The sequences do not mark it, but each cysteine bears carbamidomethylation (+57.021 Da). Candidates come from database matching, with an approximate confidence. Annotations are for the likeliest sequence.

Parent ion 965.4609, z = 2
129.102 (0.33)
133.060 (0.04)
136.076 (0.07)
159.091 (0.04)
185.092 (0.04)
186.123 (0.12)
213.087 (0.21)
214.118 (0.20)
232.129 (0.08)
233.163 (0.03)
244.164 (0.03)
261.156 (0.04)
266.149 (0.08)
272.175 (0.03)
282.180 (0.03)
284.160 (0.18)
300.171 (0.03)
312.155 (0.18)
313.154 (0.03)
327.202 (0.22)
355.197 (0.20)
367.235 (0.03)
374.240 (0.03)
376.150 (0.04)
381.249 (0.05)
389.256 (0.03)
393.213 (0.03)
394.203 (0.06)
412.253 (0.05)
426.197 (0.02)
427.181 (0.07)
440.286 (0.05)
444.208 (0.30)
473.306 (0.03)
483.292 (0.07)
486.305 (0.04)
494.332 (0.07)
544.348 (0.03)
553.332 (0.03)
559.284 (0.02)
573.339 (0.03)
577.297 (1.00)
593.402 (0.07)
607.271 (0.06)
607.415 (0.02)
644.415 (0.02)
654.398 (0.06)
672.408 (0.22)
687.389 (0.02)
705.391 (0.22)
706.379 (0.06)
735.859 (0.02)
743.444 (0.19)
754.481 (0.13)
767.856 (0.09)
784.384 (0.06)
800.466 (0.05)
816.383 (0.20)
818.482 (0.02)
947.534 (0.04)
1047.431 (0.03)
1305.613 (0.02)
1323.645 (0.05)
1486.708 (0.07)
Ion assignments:
133.060	y1
232.129	y2
444.208	y4
607.271	y5
214.118	b2
327.202	b3
440.286	b4
1323.645	b12
1486.708	b13
426.197	y4-H2O
427.181	y4-NH3
186.123	a2
312.155	int PDV
376.150	int YPD
136.076	immonium Y
159.091	immonium W
Matches:
1) NVIIWGNHSSSQYPDVN, 90%
Mass error: +2.9 ppm | Bond coverage: 7 of 16 | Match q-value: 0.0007 | Precursor neutral mass: 1928.907 Da | Residues whose order the peaks leave open: N1-V2, W5-Q12, P14-D15

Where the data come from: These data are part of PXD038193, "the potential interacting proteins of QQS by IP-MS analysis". Sample species: Arabidopsis thaliana. Experimental condition: material: anthers; time: flower stage 12-15; genotype: QQS overexpression (35S:QQS-Flag); extract: anti-FLAG immunoprecipitation. The sample was digested using trypsin. Which instrument and fragmentation? LTQ and HCD.